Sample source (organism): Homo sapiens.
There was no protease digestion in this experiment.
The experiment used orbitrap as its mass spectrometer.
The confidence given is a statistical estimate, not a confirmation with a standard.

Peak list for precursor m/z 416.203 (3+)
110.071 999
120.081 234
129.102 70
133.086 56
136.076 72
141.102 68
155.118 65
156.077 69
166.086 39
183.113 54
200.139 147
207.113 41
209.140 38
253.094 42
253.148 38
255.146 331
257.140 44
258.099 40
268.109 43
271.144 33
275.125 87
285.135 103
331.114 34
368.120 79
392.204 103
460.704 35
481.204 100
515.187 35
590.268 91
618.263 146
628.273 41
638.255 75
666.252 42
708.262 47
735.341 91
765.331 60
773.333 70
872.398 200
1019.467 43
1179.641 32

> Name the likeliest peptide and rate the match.
NLFHDDIHHV
Conf.: 0.99

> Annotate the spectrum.
110.07  immonium H
120.08  immonium F
200.14  a(2)+
253.09  internal-HD
253.15  y(4)++
255.15  y(2)+
257.14  internal-FH-CO
275.13  internal-HH
285.14  internal-FH
368.12  internal-HDD
392.20  y(3)+
481.20  internal-HDDI
515.19  internal-FHDD
735.34  y(6)+
872.40  y(7)+
1019.47  y(8)+

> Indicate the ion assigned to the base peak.
Ion immonium H is the peak at m/z 110.071: the immonium ion of histidine.